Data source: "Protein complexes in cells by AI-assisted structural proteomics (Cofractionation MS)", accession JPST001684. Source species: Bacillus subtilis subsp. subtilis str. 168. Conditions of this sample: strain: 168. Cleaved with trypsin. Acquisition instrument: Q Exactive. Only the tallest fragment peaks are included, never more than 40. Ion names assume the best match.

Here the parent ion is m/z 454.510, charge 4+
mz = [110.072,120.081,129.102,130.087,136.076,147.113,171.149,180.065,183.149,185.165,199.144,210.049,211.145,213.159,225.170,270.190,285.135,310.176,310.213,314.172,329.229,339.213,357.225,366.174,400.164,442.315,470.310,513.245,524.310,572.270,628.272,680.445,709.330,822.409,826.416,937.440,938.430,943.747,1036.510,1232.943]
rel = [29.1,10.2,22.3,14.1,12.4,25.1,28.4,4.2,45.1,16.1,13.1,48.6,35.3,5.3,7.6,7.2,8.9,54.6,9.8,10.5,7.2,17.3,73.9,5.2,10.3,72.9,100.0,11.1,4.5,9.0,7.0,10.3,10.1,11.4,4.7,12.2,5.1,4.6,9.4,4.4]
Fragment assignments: y1 +K 147.11, y2 +Y 310.18, y4 +FD 572.27, y5 +H 709.33, y6 +I 822.41, y7 +D 937.44, y8 +V 1036.51, b2 +RI 270.19, b3 +S 357.23, b4 +I 470.31, b6 +PL 680.45, y1-H2O 129.10, y1-NH3 130.09, b3-H2O 339.21, a3 329.23, a4 442.32, internal VV-CO 171.15, internal IP-CO 183.15, internal LV-CO 185.17, internal VV 199.14, internal IP 211.15, internal LV 213.16, internal HF 285.14, internal PLV 310.21, internal VVD 314.17, internal DIH 366.17, internal HFD 400.16, internal DIHF 513.25, internal PLVVD 524.31, Imm-H 110.07, Imm-F 120.08, Imm-Y 136.08
Call: RISIPLVVDIHFDYK (0.99)
Modifications: none
Monoisotopic mass: 1814.0091 Da
Matched intensity: 89%
Bonds covered: 11 of 14
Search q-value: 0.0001
Observed mass: 1814.011 Da
Stretches of unproven order: R1-I2, P5-L6, F12-D13